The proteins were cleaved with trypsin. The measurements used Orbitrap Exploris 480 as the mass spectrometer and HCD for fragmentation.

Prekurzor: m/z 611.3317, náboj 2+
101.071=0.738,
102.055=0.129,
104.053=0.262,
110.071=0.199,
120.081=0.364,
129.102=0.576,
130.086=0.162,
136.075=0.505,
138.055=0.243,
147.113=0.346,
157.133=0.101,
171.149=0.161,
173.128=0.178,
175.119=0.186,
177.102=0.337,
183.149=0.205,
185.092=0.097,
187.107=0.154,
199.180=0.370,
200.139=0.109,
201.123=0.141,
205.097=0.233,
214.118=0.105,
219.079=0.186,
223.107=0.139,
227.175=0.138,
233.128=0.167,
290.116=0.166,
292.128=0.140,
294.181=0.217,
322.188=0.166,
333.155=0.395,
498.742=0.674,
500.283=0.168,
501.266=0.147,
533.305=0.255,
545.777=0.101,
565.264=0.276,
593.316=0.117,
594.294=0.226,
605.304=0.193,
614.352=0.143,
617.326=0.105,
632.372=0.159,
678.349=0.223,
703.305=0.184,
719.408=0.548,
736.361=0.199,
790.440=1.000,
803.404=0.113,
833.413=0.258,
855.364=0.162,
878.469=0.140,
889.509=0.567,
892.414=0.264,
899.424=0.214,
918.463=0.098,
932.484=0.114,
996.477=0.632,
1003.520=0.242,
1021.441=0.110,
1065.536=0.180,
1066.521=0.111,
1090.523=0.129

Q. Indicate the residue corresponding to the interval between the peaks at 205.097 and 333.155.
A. Measured gap 128.058 versus residue mass 128.059: a match to glutamine (Q).

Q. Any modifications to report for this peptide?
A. No.

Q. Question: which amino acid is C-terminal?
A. Arginine, i.e. R.

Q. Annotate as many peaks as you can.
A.
175.119  y1 +R
533.305  y5
632.372  y6 +V
719.408  y7 +S
790.440  y8 +A
889.509  y9 +V
205.097  b2 +GF
333.155  b3 +Q
500.283  y10-18(2+)
177.102  a2
101.071  immonium Q
120.081  immonium F

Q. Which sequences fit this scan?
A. GFQVASVSSIAR (confidence 99%)
Likely also present: AM(ox)AVEVPADFR/2 at m/z 611.30, with b2 219.079, b3 290.116, y2 322.188, y5 605.304, y7 833.413, y8 932.484, y9 1003.520